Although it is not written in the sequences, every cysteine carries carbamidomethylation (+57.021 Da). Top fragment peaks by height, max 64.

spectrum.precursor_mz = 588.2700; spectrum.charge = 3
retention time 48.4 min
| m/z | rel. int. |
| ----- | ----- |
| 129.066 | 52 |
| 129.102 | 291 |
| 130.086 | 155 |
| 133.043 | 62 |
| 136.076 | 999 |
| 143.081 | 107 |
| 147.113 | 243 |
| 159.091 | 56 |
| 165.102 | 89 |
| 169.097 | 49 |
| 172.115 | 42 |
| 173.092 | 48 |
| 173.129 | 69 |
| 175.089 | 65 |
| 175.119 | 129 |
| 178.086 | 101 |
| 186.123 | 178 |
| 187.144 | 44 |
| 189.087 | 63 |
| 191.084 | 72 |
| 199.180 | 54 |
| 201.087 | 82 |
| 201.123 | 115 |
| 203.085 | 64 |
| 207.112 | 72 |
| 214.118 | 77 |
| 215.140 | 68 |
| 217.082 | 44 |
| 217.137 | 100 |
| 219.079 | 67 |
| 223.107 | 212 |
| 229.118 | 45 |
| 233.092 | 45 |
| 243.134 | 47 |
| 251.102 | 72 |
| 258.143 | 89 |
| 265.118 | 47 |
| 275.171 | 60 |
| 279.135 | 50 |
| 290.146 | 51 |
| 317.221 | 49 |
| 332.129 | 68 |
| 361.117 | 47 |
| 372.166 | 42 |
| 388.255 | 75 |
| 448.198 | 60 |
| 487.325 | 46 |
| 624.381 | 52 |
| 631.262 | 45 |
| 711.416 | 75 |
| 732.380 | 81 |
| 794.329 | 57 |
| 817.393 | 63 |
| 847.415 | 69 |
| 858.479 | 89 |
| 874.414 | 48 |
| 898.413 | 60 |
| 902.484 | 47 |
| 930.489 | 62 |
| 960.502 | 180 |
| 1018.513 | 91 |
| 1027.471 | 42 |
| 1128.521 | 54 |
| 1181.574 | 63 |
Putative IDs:
#1 YSMAEYCFSHVIQK - confident, 99%
PTMs: only the fixed ones
Chemical formula: C79H115N19O23S2
Monoisotopic mass: 1761.7855 Da
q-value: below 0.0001
Protein: Uncharacterized protein (A0AC11DSX8)
Protein positions: 507-520
Species: Ovis aries
Precursor neutral mass: 1761.788 Da
Stretches of unproven order: Y1-S2, M3-E5
What each peak is: y1-18 at 129.102, y1-17 at 130.086, C(cam) immonium at 133.043, Y immonium at 136.076, y1 at 147.113, a2 at 223.107, b2-18 at 233.092, b2 at 251.102, y2-17 at 258.143, y2 at 275.171, int(MAE) at 332.129, int(FSH) at 372.166, y3 at 388.255, y4 at 487.325, y5 at 624.381, y6 at 711.416, y7 at 858.479, y8 at 1018.513, y9 at 1181.574

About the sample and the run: The sample was taken from Ovis aries. Recorded for this sample: strain: hair sheep. The sample was digested using trypsin. Instrument used: Q Exactive Plus.